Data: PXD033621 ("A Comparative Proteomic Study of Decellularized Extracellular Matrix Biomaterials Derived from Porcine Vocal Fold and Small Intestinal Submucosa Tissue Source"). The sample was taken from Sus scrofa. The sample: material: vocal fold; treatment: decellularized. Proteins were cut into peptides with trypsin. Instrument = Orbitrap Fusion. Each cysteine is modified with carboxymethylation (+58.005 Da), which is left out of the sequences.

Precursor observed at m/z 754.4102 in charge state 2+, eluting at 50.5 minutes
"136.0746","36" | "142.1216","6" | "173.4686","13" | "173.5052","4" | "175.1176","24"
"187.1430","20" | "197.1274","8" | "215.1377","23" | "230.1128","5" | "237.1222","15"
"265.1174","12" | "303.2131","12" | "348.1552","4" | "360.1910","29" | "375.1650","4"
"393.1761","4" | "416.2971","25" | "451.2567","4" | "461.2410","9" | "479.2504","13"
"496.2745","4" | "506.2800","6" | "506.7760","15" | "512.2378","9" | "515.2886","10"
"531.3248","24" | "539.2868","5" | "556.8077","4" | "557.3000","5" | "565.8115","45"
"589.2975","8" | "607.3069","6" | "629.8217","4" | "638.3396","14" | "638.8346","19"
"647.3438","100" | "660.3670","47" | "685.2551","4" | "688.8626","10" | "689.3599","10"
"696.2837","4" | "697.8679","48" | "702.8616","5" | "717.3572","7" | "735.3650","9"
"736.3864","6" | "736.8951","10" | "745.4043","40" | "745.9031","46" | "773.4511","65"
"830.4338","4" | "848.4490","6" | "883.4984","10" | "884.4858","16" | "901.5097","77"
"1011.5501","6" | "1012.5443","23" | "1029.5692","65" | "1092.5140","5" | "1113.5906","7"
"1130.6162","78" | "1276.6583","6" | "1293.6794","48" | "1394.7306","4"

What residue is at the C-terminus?
Arginine, symbol R.

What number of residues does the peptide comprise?
12 amino acid residues.

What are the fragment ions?
mz,ion
175.1176,y1 +R
303.2131,y2 +K
416.2971,y3 +L
531.3248,y4 +D
660.3670,y5 +E
773.4511,y6 +L
901.5097,y7 +Q
451.2567,y7++
1029.5692,y8 +Q
515.2886,y8++
1130.6162,y9 +T
565.8115,y9++
1293.6794,y10 +Y
647.3438,y10++
1394.7306,y11 +T
697.8679,y11++
215.1377,b2 +LT
479.2504,b4 +YT
607.3069,b5 +Q
735.3650,b6 +Q
848.4490,b7 +L
1092.5140,b9 +ED
883.4984,y7-H2O
884.4858,y7-NH3
1011.5501,y8-H2O
1012.5443,y8-NH3
506.2800,y8-H2O++
506.7760,y8-NH3++
1113.5906,y9-NH3
556.8077,y9-H2O++
557.3000,y9-NH3++
1276.6583,y10-NH3
638.3396,y10-H2O++
638.8346,y10-NH3++
688.8626,y11-H2O++
689.3599,y11-NH3++
197.1274,b2-H2O
360.1910,b3-H2O
461.2410,b4-H2O
589.2975,b5-H2O
717.3572,b6-H2O
830.4338,b7-H2O
187.1430,a2
745.4043,parent-H2O++
745.9031,parent-NH3++
230.1128,int TQ
237.1222,int TY-CO
265.1174,int TY
375.1650,int YTQ-H2O
393.1761,int YTQ
136.0746,immonium Y

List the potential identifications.
LTYTQQLEDLKR, confident

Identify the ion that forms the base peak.
The annotation at m/z 647.3438 is y10++, which stands for the last 10 residues (YTQQLEDLKR), charge 2+.